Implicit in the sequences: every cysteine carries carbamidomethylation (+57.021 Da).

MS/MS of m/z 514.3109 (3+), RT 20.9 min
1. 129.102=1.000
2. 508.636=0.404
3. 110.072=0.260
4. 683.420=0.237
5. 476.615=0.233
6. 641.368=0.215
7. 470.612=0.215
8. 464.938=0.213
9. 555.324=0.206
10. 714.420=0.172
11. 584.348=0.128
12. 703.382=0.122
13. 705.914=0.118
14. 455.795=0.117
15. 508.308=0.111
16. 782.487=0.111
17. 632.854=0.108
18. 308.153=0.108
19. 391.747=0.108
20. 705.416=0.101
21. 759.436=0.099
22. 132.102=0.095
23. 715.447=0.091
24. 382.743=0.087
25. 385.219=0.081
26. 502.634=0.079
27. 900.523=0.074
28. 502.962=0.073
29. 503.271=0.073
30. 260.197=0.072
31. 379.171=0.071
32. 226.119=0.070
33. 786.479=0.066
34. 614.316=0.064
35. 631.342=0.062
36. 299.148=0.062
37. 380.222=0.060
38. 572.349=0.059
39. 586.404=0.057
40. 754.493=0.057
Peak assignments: 132.102 y1, 260.197 y2, 631.342 y5, 759.436 y6, 380.222 y6^2, 714.420 y12^2, 476.615 y12^3, 385.219 b3, 555.324 b5, 683.420 b6, 782.487 b7, 391.747 b7^2, 455.795 b8^2, 584.348 b10^2, 641.368 b11^2, 705.416 b12^2, 614.316 y5-NH3, 705.914 y12-NH3^2, 382.743 b7-H2O^2, 632.854 b11-NH3^2, 754.493 a7, 508.308 parent-H2O^3, 508.636 parent-NH3^3
Top candidate: IRDVAKVKQENKL
Estimated probability: 99%
Close rivals: none
Modifications: none | Formula: C67H121N21O20 | Calculated mass: 1539.9097 Da | Intensity explained: 53% | Cleavages seen: 9 of 12 | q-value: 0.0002 | Order taken from the database: R2-D3, V4-A5, Q9-E10

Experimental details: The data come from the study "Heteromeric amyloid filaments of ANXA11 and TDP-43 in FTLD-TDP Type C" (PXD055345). The material is from Homo sapiens. The peptides come from proteins digested with chymotrypsin. Spectra from Q Exactive Plus, fragmentation method HCD.